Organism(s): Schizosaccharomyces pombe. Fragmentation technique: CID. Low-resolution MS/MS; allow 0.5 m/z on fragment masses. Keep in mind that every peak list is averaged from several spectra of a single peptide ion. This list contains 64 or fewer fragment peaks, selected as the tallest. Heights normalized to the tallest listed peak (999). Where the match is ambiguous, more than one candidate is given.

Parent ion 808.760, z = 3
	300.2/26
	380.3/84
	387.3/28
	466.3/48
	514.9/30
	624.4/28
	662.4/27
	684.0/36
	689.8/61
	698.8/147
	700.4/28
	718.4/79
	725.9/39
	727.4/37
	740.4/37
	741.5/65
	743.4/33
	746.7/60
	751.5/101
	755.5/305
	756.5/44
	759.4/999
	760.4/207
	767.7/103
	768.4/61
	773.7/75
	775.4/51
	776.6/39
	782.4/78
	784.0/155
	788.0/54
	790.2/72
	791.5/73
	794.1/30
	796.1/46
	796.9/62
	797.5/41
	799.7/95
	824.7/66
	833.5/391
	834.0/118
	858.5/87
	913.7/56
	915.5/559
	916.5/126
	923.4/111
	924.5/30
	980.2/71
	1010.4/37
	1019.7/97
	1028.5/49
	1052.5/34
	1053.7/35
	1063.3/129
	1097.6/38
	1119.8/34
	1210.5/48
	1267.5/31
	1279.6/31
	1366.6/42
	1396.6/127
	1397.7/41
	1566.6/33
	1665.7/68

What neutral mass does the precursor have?
2423.258 Da. Working: subtract the proton mass 1.00728 from the m/z, then multiply by 3.

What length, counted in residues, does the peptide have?
Length: 23 residues.

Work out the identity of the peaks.
662.4  y6
759.4  y7
380.3  y7++
858.5  y8
915.5  y9
1028.5  y10
514.9  y10++
751.5  y14++
913.7  y17++
1019.7  y19++
1063.3  y20++
1119.8  y21++
300.2  b3
387.3  b4
923.4  b9
1052.5  b10
1267.5  b12
1396.6  b13
698.8  b13++
755.5  b14++
1566.6  b15
784.0  b15++
1665.7  b16
833.5  b16++
980.2  b19++
689.8  b13-H2O++
782.4  a8
760.4  y7 iso1
916.5  y9 iso1
924.5  b9 iso1
1397.7  b13 iso1

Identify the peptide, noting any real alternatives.
SVISPDPNIETNEIGVPPVFATK (confident, 99%)

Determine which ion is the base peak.
Assignment for m/z 759.4: y7, i.e. the last 7 residues (PPVFATK), charge 1+.

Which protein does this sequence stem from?
DNA-directed RNA polymerase I subunit rpa1 (rpa1, P15398), residues 490 to 512.